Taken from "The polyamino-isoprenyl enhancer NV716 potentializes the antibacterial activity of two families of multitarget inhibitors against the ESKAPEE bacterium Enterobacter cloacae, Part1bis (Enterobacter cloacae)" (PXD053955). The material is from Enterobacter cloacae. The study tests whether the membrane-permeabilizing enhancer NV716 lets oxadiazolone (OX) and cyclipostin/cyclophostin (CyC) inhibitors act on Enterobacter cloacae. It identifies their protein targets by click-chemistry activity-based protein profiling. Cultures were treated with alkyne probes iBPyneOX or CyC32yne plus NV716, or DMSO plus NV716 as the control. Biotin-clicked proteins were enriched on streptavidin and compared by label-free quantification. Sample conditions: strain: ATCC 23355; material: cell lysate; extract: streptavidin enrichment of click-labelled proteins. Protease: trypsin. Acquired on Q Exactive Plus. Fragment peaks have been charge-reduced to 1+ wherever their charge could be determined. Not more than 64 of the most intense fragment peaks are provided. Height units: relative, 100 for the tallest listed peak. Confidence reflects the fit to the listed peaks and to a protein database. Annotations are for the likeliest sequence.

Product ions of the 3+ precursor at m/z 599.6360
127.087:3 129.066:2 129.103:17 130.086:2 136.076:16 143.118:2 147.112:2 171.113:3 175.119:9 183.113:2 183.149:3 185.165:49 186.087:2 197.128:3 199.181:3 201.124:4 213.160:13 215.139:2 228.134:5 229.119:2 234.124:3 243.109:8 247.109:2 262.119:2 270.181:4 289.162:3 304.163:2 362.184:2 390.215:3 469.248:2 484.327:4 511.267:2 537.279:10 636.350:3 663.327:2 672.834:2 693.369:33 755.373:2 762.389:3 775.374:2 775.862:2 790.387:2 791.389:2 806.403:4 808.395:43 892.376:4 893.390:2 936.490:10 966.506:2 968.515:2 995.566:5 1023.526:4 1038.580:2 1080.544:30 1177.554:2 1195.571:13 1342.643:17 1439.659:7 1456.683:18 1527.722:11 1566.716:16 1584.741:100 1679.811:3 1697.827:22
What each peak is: 129.066 [int(GA)], 143.118 [int(LG-CO)], 171.113 [int(LG)], 175.119 [y1], 185.165 [a2], 186.087 [int(AN)], 213.160 [b2], 234.124 [int(NF-CO)], 243.109 [int(GAN)], 262.119 [int(NF)], 270.181 [b3], 304.163 [int(GVF)], 790.387 [y7-H2O], 808.395 [y7], 936.490 [y8], 1023.526 [y9], 1080.544 [y10], 1177.554 [y11-H2O], 1195.571 [y11], 1342.643 [y12], 1439.659 [y13-NH3], 1456.683 [y13], 1527.722 [y14], 1584.741 [y15], 1679.811 [y16-H2O], 1697.827 [y16]
Putative peptide: VLGANFDGSKNGVFTDR
ID confidence: 99%
Modified residues: none
Chemical formula: C78H121N23O26
Intensity explained: 68%
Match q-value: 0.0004
From protein: Catalase-peroxidase (katG, A0A6S5K3Y7)
Position in protein: 618-634
Protein's organism: Enterobacter cloacae